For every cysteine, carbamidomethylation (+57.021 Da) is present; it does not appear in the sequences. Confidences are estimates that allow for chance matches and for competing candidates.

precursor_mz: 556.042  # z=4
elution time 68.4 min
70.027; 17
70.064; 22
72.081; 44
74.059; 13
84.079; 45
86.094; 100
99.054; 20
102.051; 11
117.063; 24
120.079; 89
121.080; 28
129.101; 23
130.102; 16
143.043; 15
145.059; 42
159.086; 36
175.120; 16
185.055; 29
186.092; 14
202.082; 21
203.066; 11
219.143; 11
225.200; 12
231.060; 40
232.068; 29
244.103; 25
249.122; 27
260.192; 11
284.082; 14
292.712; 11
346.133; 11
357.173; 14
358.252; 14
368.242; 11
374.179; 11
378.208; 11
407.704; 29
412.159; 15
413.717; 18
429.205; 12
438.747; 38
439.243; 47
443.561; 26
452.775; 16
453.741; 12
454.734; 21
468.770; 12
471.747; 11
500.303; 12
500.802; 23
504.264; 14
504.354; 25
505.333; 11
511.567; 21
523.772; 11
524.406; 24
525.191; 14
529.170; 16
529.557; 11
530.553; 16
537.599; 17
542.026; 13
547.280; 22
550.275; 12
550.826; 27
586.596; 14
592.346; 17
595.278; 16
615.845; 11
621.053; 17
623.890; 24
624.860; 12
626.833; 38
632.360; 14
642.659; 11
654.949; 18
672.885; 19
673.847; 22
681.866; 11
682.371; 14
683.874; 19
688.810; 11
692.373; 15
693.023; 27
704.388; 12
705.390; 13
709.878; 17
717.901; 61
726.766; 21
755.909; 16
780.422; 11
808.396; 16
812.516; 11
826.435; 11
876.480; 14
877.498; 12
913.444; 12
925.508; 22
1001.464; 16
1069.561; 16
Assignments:
| m/z | ion |
|---|---|
| 74.059 | y1++ |
| 632.360 | y5 |
| 876.480 | y7 |
| 438.747 | y7++ |
| 704.388 | y12++ |
| 145.059 | b2 |
| 407.704 | b8++ |
| 1069.561 | b11 |
| 129.101 | y1-H2O |
| 70.064 | imm. P |
| 72.081 | imm. V |
| 84.079 | imm. K-NH3 |
| 86.094 | imm. L/I |
| 120.079 | imm. F |
Best hit: GSDSRPLTGVVFEPFEEVKK, probability 90%
PTMs: none | Explained intensity: 24% | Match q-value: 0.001 | Source protein: Ferritin (L484_006935, W9QDL9) | Position in protein: 51-70 | Neutral mass: 2220.139 Da

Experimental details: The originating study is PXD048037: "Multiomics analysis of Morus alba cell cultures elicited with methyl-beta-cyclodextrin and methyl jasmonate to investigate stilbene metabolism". Species: Morus alba. Sample details: material: suspension culture cells; extract: total protein, phenol extraction, tryptic digest; treatment: control (unelicited); time: 72 h. For digestion, trypsin was used. How were the spectra acquired? On 6550 iFunnel Q-TOF LC/MS, using CID.